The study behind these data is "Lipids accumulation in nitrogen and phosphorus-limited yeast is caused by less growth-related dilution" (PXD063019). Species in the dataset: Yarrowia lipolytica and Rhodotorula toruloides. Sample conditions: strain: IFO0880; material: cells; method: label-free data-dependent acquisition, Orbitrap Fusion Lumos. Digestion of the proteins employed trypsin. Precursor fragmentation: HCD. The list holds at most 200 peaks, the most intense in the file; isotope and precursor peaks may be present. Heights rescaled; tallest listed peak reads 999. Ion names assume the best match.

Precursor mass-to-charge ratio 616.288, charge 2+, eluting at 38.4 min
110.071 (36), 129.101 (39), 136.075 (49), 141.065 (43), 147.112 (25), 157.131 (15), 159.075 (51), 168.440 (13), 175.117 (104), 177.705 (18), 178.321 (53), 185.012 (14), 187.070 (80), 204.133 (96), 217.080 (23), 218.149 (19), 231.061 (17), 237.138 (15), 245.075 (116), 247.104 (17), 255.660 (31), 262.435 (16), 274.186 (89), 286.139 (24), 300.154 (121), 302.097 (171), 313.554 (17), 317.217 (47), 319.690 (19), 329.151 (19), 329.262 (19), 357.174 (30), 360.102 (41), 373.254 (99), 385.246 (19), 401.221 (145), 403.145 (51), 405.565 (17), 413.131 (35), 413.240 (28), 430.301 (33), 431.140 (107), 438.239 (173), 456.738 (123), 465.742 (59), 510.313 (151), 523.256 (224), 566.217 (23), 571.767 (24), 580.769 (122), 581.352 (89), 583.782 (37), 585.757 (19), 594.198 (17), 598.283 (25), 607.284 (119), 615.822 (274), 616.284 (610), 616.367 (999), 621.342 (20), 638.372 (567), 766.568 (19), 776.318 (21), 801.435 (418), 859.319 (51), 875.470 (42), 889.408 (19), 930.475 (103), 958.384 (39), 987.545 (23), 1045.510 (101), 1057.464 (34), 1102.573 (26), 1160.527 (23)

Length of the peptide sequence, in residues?
The peptide has 11 residues.

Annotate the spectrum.
110.071 (imm. H), 136.075 (imm. Y), 159.075 (a(2)), 175.117 (y(1)), 187.070 (b(2)), 217.080 (int DE-CO), 231.061 (int DD), 245.075 (int DE), 274.186 (y(2)), 302.097 (b(3)), 319.690 (y(6)^2+), 360.102 (int DDE), 373.254 (y(3)), 401.221 (y(7)^2+), 403.145 (a(4)), 413.131 (b(4)-H2O), 431.140 (b(4)), 456.738 (y(8)-H2O^2+), 465.742 (y(8)^2+), 510.313 (y(4)), 523.256 (y(9)^2+), 571.767 (y(10)-H2O^2+), 580.769 (y(10)^2+), 581.352 (y(5)), 594.198 (b(5)), 607.284 (parent-H2O^2+), 616.284 (parent^2+), 621.342 (y(6)-NH3), 638.372 (y(6)), 801.435 (y(7)), 859.319 (b(8)), 930.475 (y(8)), 958.384 (b(9)), 1045.510 (y(9)), 1057.464 (b(10)), 1160.527 (y(10))

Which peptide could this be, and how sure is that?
{"ADDEYGAHVVR": 0.99}

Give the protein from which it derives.
MFS transporter (FGENESH: predicted gene_5.511, A0A0K3CEZ7, Rhodotorula toruloides), residues 72 to 82 (other genes whose proteins hold it: 3).

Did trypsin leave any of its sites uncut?
There are none.

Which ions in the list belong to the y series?
y1, y2, y3, y4, y5, y6, y7, y8, y9 and y10.